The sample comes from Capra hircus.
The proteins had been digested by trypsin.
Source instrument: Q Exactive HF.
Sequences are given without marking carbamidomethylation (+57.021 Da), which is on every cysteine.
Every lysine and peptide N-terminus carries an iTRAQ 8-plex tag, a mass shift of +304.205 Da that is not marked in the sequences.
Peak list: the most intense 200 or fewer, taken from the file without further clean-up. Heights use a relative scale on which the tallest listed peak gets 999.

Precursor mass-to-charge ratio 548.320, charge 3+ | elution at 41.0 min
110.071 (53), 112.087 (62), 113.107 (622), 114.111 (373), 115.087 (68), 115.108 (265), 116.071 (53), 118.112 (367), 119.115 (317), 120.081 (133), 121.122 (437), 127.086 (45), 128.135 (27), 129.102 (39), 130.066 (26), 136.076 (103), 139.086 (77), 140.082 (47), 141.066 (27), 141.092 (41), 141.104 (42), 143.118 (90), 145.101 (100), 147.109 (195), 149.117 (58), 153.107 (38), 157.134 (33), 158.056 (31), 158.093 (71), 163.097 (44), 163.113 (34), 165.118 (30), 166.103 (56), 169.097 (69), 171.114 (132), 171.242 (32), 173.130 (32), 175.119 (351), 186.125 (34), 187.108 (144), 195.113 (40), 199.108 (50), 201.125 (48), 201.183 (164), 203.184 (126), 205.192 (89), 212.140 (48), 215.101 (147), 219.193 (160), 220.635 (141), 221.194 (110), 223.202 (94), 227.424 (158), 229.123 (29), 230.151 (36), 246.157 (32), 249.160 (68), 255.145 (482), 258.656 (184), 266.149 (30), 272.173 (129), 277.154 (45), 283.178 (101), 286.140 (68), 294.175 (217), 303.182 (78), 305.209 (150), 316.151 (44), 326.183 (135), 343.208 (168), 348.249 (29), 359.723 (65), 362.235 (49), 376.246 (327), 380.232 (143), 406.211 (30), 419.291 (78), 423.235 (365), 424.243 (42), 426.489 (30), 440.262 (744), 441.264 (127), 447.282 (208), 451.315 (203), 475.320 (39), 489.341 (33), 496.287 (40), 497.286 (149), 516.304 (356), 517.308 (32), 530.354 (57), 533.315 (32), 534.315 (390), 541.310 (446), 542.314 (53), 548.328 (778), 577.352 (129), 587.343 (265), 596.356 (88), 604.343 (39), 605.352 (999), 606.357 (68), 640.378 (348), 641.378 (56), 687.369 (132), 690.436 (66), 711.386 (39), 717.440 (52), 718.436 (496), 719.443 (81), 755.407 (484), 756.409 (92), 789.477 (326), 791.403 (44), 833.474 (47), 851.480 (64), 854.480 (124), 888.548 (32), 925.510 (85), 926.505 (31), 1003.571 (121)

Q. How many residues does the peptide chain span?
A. 14 residues in total.

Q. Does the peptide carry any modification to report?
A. No reportable modification.

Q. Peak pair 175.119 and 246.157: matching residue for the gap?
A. Gap of 71.038 observed, consistent with residue mass 71.037 for alanine (A).

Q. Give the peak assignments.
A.
y1	175.119
y2	246.157
y3	343.208
y4	440.262
y4++	220.635
y5	541.310
y6	640.378
y7	755.407
y8	854.480
y9	925.510
b1	376.246
b2	447.282
b3	534.315
b4	605.352
b5	718.436
b6	789.477
b7	888.548
b8	1003.571
y1-NH3	158.093
y3-NH3	326.183
y4-NH3	423.235
b3-H2O	516.304
b4-H2O	587.343
a1	348.249
a2	419.291
PA-CO internal	141.104
AV-CO internal	143.118
PA internal	169.097
AV internal	171.114
VT-CO internal	173.130
VD-CO internal	187.108
PP internal	195.113
TP internal	199.108
VT internal	201.125
VD internal	215.101
PPA internal	266.149
AVD internal	286.140
DVT internal	316.151
immonium R-NH3	112.087
reporter	113.107
reporter	114.111
reporter	115.108
reporter	118.112
reporter	119.115
reporter	121.122
y4-NH3 M+1	424.243
y4 M+1	441.264
b3-H2O M+1	517.308
y5 M+1	542.314
b4 M+1	606.357
y6 M+1	641.378
b5 M+1	719.443
y7 M+1	756.409

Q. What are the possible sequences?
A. AASALAVDVTPPAR (near certain)

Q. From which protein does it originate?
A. PDZ GRASP-type domain-containing protein (A0A8C2NER9), residues 419 to 432 (not unique: other genes encoding it, 4).

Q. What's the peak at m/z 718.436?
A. That peak, m/z 718.436, is b5: the first 5 residues (AASAL), charge 1+.

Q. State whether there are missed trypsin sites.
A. The peptide contains none.